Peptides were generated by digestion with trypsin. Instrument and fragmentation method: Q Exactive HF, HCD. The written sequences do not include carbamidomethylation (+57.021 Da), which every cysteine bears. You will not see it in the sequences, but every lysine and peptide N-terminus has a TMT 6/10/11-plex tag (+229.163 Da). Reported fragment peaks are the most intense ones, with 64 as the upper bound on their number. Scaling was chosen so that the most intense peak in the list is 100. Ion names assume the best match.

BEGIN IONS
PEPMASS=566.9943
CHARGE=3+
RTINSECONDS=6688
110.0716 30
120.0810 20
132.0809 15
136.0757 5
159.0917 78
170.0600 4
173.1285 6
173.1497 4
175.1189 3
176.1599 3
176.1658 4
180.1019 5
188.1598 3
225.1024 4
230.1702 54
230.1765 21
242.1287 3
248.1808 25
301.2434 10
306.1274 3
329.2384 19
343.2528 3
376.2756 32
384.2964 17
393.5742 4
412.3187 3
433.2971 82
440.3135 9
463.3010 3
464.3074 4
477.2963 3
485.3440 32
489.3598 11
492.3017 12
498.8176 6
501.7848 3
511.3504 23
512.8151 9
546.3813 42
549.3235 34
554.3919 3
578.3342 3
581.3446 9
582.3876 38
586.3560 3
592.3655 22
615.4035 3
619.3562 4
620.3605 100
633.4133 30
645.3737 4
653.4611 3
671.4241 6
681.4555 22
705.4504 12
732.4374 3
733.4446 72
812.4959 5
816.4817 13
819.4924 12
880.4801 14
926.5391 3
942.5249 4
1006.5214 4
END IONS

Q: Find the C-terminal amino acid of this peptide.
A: Lysine, i.e. K.

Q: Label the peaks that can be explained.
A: 376.2756 y1, 433.2971 y2, 546.3813 y3, 633.4133 y4, 819.4924 y5, 329.2384 b1, 492.3017 b2, 549.3235 b3, 620.3605 b4, 733.4446 b5, 880.4801 b6, 615.4035 y4-18, 816.4817 b6-64, 301.2434 a1, 464.3074 a2, 592.3655 a4, 705.4504 a5, 136.0757 imm(Y), 159.0917 imm(W), 230.1702 tag ion

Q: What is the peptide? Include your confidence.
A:
  VYGALM[+15.9949]WSLGK (0.99)